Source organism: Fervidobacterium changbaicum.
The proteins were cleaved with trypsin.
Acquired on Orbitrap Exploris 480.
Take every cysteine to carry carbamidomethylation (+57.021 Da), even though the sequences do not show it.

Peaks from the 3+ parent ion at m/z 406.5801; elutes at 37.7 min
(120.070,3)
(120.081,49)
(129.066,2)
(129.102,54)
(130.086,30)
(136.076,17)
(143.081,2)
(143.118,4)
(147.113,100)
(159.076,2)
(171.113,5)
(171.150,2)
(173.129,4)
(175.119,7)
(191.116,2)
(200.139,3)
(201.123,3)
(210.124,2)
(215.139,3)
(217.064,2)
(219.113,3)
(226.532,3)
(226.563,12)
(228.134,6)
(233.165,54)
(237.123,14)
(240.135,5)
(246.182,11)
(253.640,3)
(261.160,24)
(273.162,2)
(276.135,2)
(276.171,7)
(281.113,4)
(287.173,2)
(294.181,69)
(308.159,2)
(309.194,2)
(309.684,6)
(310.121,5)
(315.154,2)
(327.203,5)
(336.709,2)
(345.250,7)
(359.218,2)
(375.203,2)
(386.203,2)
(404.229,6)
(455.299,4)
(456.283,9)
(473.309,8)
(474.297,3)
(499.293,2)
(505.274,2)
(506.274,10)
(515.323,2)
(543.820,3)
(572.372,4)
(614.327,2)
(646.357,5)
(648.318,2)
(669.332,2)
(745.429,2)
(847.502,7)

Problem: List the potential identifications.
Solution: IEKGAFVQVVK
Probability: 99%

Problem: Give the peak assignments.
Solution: 147.113 is y1 | 129.102 is y1-18 | 120.081 is imm(F) | 130.086 is y1-17 | 246.182 is y2 | 456.283 is y4-17 | 473.309 is y4 | 847.502 is y8 | 345.250 is y3 | 404.229 is int. KGAF | 646.357 is b6 | 327.203 is int. VQV | 173.129 is y3^2 | 572.372 is y5 | 455.299 is y4-18 | 543.820 is y10-18^2 | 215.139 is a2 | 276.135 is int. GAF | 499.293 is b5 | 375.203 is int. FVQ | 745.429 is b7 | 386.203 is int. EKGA

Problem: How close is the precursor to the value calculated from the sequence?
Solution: The computed m/z is 406.5799; the error is therefore +0.4 ppm.

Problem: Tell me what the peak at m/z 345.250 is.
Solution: You are looking at y3 at m/z 345.250, which corresponds to the last 3 residues (VVK), charge 1+.

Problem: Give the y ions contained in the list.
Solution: y1, y2, y3, y4, y5 and y8.